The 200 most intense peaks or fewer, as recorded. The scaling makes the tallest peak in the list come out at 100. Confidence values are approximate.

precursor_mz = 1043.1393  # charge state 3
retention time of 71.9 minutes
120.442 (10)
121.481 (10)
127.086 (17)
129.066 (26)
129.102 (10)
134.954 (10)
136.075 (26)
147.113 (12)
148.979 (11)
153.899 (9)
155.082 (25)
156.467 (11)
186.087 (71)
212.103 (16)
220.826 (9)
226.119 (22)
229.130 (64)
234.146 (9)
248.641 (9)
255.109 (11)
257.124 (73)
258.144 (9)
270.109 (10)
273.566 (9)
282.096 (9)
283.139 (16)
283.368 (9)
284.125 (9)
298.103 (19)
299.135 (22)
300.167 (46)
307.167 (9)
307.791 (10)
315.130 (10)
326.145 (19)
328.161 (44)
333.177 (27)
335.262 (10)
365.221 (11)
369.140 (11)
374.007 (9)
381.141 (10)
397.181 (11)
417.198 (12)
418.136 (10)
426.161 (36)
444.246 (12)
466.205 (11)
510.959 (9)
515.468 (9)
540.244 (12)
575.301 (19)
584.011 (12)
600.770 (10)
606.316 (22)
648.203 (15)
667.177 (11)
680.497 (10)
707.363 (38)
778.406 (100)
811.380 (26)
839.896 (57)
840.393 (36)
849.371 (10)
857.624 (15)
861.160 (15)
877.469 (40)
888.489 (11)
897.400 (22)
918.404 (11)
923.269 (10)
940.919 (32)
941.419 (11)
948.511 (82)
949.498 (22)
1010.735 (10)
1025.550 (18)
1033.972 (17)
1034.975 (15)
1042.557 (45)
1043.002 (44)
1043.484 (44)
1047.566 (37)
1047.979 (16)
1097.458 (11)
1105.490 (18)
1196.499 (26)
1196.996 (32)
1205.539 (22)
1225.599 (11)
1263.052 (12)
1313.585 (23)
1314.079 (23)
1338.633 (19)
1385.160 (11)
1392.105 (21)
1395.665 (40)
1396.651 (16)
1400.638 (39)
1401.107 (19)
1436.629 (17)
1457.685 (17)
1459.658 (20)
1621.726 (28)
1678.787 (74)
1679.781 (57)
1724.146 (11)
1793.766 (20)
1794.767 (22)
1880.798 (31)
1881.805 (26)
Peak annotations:
147.11 → y1 +K
606.32 → y5
707.36 → y6 +T
778.41 → y7 +A
877.47 → y8 +V
948.51 → y9 +A
1047.57 → y10 +V
1338.63 → y12 +C(cam)M
1395.67 → y13 +G
811.38 → y15^2 +PE
1678.79 → y16 +G
839.90 → y16^2
897.40 → y17^2 +N(deam)
940.92 → y18^2 +S
1047.98 → y20^2 +TL
1105.49 → y21^2 +D
1205.54 → y23^2 +SL
1263.05 → y24^2 +D
1313.59 → y25^2 +T
1400.64 → y27^2 +SS
129.07 → b2 +GA
186.09 → b3 +G
257.12 → b4 +A
328.16 → b5 +A
918.40 → b11
129.10 → y1-H2O
258.14 → y2-H2O
1392.11 → y27-NH3^2
397.18 → b6-H2O
229.13 → a4
300.17 → a5
127.09 → int(GP-CO)
155.08 → int(GP)
270.11 → int(N(deam)GP)
284.13 → int(GPE)
417.20 → int(TDSL)
840.39 → y16^2 iso1
941.42 → y18^2 iso1
1314.08 → y25^2 iso1
1679.78 → y16 iso1
Likeliest peptide: GAGAASSTDSLDTLSN(deam)GPEGC(cam)MVAVATSRSEK
How sure: 99%
Modifications: deamidation on N16 and carbamidomethylation on C21
Precursor error: -3.9 ppm
Cleavages seen: 22 of 31
Taxon: Homo sapiens
Order not shown by the fragments: G1-A2, S10-L11, T13-L14, P18-E19, C21-M22, S28-E31

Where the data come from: The origin of the sample is Homo sapiens. Recorded for this sample: clinical group: histologically normal; time: adult; material: spinal cord; extract: basic reversed-phase peptide fractionation; method: basic reversed-phase fractionation, LTQ Orbitrap Elite; fraction: 06. The protease used was trypsin. Peptides were fragmented with HCD.